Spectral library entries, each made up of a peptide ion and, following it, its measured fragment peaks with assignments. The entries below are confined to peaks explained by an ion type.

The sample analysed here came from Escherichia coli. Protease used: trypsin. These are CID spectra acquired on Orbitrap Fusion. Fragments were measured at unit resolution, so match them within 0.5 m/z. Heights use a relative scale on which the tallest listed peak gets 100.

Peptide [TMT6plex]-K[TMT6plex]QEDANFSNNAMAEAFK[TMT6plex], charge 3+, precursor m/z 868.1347
1) x=480.3 y=50 b4(2+)
2) x=523.4 y=21 y2
3) x=594.3 y=33 y3
4) x=723.3 y=33 y4
5) x=746.9 y=19 b9(2+)
6) x=794.4 y=52 y5
7) x=803.9 y=28 b10(2+)
8) x=839.9 y=100 b11(2+)
9) x=844.5 y=31 b3
10) x=905.0 y=50 b12(2+)
11) x=925.5 y=53 y6
12) x=931.9 y=13 b13-NH3(2+) or b13-H2O(2+)
13) x=940.8 y=73 b13(2+)
14) x=959.5 y=31 b4
15) x=1004.8 y=34 b14(2+)
16) x=1031.6 y=13 b15-H2O(2+)
17) x=1040.5 y=23 b15(2+)
18) x=1114.3 y=25 b16(2+)
Certainty: confident, 99%

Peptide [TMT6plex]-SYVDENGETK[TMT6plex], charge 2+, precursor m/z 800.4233
1) x=317.3 y=3 b1
2) x=452.3 y=3 a2
3) x=462.2 y=3 b2-H2O
4) x=477.3 y=28 y2
5) x=480.2 y=15 b2
6) x=579.2 y=12 b3
7) x=606.2 y=4 y3
8) x=663.4 y=9 y4
9) x=694.3 y=100 b4
10) x=695.2 y=15 b4+i
11) x=777.3 y=30 y5
12) x=778.5 y=17 y5+i
13) x=791.3 y=38 prec-H2O(2+)
14) x=823.4 y=13 b5
15) x=888.4 y=7 y6-H2O
16) x=889.4 y=9 y6-NH3
17) x=906.4 y=82 y6
18) x=907.3 y=8 y6+i
19) x=937.3 y=8 b6
20) x=994.4 y=6 b7
21) x=1021.4 y=33 y7
22) x=1120.5 y=16 y8
23) x=1123.5 y=27 b8
24) x=1207.4 y=3 b9-NH3
25) x=1224.6 y=13 b9
26) x=1225.6 y=6 b9+i
27) x=1283.7 y=14 y9
Certainty: confident, 99%

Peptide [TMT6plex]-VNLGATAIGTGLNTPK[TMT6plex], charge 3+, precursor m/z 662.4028
1) x=376.3 y=9 y1
2) x=473.3 y=45 y2
3) x=474.4 y=13 y2+i
4) x=556.3 y=12 b3 or y3-H2O
5) x=574.4 y=9 y3
6) x=583.9 y=22 b11-H2O(2+)
7) x=593.2 y=11 b11(2+)
8) x=649.8 y=16 b12(2+)
9) x=670.3 y=13 y4-H2O
10) x=688.4 y=13 y4
11) x=689.4 y=5 y4+i
12) x=747.9 y=11 b14-H2O(2+)
13) x=757.3 y=100 b14(2+)
14) x=856.5 y=6 b7
15) x=969.6 y=10 b8
16) x=970.6 y=6 b8+i
Certainty: confident, 99%